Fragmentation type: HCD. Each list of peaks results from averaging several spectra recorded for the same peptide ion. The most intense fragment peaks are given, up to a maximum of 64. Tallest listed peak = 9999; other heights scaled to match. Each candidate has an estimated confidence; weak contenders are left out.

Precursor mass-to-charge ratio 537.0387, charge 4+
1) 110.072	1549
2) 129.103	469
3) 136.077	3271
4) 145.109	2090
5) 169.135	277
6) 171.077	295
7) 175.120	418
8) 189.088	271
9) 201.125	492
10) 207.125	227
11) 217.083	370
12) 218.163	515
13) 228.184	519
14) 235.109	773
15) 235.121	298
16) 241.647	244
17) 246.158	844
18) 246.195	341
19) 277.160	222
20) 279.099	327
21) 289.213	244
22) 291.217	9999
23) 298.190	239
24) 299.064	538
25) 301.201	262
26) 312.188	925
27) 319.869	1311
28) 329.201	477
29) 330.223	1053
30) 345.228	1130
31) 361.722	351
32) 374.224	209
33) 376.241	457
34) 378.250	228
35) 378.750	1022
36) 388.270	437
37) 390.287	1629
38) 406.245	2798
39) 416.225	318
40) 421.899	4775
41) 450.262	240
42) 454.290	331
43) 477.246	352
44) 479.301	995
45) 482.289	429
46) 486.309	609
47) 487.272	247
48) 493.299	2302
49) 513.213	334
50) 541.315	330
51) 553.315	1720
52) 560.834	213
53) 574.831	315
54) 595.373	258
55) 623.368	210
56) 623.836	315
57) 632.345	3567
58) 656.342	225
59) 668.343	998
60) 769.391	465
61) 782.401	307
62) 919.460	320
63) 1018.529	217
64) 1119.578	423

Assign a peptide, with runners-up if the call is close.
  (itraq4)-TVHLRPHYDITDFDK(itraq4), 99%

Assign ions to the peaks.
291.217 is y1+, 406.245 is y2+, 553.315 is y3+, 277.160 is y3++, 668.343 is y4+, 769.391 is y5+, 246.158 is b1+, 345.228 is b2+, 482.289 is b3+, 241.647 is b3++, 595.373 is b4+, 298.190 is b4++, 376.241 is b5++, 493.299 is b7++, 329.201 is b7+++, 574.831 is b8++, 632.345 is b9++, 421.899 is b9+++, 623.836 is b9-NH3++, 919.460 is b14-NH3++, 218.163 is a1+, 454.290 is a3+, 189.088 is TD-CO internal, 207.125 is PH-CO internal, 217.083 is TD internal, 235.121 is PH internal, 279.099 is YD internal, 513.213 is PHYD internal, 110.072 is imm H, 136.077 is imm Y, 145.109 is cleaved tag

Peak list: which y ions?
y1, y2, y3, y4 and y5.

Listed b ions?
b1, b2, b3, b4, b5, b7, b8 and b9.

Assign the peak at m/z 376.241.
The ion at m/z 376.241 is b5++, corresponding to the first 5 residues (TVHLR), charge 2+.